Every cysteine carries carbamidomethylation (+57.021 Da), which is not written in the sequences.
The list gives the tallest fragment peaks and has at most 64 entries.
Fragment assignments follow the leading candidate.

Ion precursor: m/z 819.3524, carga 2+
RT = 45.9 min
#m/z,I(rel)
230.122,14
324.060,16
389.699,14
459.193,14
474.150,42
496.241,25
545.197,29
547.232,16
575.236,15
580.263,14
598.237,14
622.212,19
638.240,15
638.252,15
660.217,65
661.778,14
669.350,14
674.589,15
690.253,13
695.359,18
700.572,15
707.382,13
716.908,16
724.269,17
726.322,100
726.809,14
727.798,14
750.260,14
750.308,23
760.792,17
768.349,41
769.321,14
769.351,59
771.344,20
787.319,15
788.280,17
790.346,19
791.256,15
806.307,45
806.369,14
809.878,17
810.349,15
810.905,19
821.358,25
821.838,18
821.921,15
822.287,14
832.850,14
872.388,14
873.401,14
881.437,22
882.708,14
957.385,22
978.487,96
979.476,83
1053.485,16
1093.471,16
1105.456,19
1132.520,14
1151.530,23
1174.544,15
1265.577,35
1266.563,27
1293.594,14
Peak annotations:
- 545.197: b_5
- 660.217: b_6
- 726.322: y_13(2+)
- 768.349: y_7
- 810.349: precursor-H2O(2+)
- 881.437: y_8
- 957.385: b_9
- 978.487: y_9
- 1132.520: y_11-H2O
- 1265.577: y_12
Peptide call: N[Deamidated]AWDGDPLSSSLSCK
Confidence in the match: 0.98
Formula: C68H104N18O27S
Mass error: -8.3 ppm
Share of listed intensity explained: 30%
Neutral mass: 1636.690 Da
Order taken from the database: N1-A2, D4-G5, S10-K15

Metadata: Sample details: organism: Macaca fascicularis; material: sperm. The digest was prepared with trypsin. Tandem mass spectra were obtained on timsTOF Pro.